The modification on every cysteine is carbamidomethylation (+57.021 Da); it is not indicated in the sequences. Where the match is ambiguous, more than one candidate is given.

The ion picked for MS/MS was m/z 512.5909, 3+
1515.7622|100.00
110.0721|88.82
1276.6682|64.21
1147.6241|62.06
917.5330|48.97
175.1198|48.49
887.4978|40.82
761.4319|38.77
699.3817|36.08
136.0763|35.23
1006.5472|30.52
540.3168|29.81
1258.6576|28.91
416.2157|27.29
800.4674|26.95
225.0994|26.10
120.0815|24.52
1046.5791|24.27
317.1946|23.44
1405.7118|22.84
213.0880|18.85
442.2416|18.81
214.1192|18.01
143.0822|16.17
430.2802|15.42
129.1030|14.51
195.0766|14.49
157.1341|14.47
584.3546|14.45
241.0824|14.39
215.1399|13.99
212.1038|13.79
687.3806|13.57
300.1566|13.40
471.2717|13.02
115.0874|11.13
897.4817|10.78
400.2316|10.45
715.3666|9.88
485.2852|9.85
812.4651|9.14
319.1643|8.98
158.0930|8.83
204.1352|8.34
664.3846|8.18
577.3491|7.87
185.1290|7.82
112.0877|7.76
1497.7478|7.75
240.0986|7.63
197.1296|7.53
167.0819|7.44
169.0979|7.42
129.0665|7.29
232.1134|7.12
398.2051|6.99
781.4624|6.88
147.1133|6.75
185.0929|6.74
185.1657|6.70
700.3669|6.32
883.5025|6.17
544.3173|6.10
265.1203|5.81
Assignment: KVGETAEYELPN(+0.98)GK
Posterior probability: 0.70
Precursor neutral mass: 1534.751 Da
Explained peaks: 147.1133 = y1, 204.1352 = y2, 319.1643 = y3, 416.2157 = y4, 715.3666 = b7, 129.1030 = y1-H2O, 398.2051 = y4-H2O, 136.0763 = Imm-Y

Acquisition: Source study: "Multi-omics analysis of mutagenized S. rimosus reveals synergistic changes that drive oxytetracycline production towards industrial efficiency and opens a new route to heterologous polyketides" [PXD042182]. This one is from Streptomyces rimosus subsp. rimosus. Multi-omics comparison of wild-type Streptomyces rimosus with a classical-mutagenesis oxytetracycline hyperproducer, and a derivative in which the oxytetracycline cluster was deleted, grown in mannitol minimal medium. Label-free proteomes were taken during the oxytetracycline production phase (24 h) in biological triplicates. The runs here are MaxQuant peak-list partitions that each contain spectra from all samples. Experimental condition: material: cells. Proteins were digested with trypsin. Analysis was carried out on Q Exactive HF. Fragment peaks have been charge-reduced to 1+ wherever their charge could be determined.